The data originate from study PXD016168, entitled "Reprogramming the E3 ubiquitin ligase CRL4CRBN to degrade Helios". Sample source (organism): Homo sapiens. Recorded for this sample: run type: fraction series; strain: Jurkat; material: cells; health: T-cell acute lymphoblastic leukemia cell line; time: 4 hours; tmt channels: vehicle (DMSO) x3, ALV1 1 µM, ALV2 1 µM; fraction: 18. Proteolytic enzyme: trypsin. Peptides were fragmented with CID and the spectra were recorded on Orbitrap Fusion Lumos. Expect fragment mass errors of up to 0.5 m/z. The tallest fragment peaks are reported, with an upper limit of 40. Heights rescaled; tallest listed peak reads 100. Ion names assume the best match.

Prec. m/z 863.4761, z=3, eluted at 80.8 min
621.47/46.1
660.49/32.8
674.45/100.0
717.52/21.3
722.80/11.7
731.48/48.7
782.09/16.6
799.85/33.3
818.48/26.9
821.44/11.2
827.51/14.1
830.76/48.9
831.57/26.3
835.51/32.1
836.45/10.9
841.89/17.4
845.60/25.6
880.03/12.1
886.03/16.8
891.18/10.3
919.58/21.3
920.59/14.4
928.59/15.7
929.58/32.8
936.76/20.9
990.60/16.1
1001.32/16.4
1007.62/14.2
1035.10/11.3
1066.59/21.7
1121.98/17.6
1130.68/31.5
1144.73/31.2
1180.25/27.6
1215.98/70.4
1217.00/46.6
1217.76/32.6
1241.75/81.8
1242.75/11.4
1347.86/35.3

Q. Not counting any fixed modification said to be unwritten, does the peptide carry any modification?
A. Yes. To report: a TMT 6/10/11-plex tag on the N-terminus, carbamidomethylation on C6, a TMT 6/10/11-plex tag on K7 and a TMT 6/10/11-plex tag on K17.

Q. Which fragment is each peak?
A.
y5: 731.48
y6: 818.48
y7: 919.58
y9: 1144.73
y10: 1241.75
y10^2: 621.47
y11^2: 799.85
y12^2: 880.03
y13^2: 936.76
y14^2: 1001.32
y15^2: 1066.59
y16^2: 1130.68
b4: 717.52
b6: 990.60
b7: 1347.86
b7^2: 674.45
b10^2: 835.51
b11^2: 886.03
b12^2: 929.58
b14^2: 1035.10
y7 13C: 920.59
y10 13C: 1242.75

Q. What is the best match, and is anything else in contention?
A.
1. (+229.16)-VQMELC(+57.02)K(+229.16)PPQTSPNSGK(+229.16)	confident

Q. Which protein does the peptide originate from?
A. Ras association domain-containing protein 3 (RASSF3, Q86WH2), residues 85 to 101.